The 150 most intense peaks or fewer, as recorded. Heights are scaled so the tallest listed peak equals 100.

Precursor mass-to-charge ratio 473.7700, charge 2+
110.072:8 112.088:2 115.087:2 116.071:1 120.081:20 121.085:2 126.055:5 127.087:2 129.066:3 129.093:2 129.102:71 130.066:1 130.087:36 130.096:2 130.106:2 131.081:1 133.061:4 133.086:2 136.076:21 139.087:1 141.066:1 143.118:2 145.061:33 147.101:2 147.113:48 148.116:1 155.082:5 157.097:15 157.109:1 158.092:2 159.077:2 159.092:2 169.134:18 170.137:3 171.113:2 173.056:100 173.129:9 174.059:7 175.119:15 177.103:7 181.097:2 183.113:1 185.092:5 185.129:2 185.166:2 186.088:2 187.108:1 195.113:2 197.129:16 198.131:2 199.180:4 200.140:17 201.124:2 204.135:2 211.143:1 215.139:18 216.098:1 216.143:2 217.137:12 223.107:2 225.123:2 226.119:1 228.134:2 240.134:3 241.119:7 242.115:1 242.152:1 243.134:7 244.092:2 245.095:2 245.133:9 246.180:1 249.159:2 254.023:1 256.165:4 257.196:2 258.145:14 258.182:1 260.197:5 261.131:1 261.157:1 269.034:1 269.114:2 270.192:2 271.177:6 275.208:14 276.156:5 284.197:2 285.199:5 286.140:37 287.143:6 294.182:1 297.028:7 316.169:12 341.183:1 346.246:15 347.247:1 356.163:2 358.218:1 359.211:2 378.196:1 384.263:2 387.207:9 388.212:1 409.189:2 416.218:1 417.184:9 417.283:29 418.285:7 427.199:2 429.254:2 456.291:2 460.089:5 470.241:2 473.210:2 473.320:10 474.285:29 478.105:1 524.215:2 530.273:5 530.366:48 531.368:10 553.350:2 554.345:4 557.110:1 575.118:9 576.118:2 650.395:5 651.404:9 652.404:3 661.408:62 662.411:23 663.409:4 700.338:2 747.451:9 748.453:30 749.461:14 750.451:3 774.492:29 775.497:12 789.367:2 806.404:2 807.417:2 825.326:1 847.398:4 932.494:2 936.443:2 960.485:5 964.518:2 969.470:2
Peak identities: b1 173.056, y1-H2O 129.102, y6 661.408, y5 530.366, y1 147.113, b2 286.140, y1-NH3 130.087, a1 145.061, y4 417.283, y7 774.492, y6 M+1 662.411, internal-AK 200.140, y3 346.246, y2 275.208, a2 258.145, y7 M+1 775.497, internal-IM-CO 217.137, internal-MLA 316.169, y5 M+1 531.368, b3 417.184, internal-MLAA 387.207, internal-IM 245.133, b1 M+1 174.059, y4 M+1 418.285, b2 M+1 287.143, internal-AAK 271.177, y6 M+2 663.409, internal-LAA 256.165, y2-H2O 257.196, internal-LA 185.129, internal-IMLA 429.254, internal-LAAK 384.263, internal-MLAA M+1 388.212, y1 M+1 148.116, internal-IML 358.218, y3 M+1 347.247, y2-NH3 258.182
Proposed peptide: [+43.0058]-EIMLAAKK (prob. 90%)
Elemental formula: C41H75N11O12S; Calculated monoisotopic mass: 945.5317 Da; Precursor mass error: -6.6 ppm; Intensity explained: 59%; Protein: Cytochrome c oxidase subunit 5B, mitochondrial (COX5B, P10606); Location: 50-57; Species: Homo sapiens; Order taken from the database: none

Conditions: The analysed material came from Homo sapiens. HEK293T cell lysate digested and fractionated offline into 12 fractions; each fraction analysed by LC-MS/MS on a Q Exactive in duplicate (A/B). Recorded for this sample: strain: HEK293T; material: cells; method: Q Exactive, data-dependent MS/MS. Protease used: trypsin. Fragmentation used: HCD.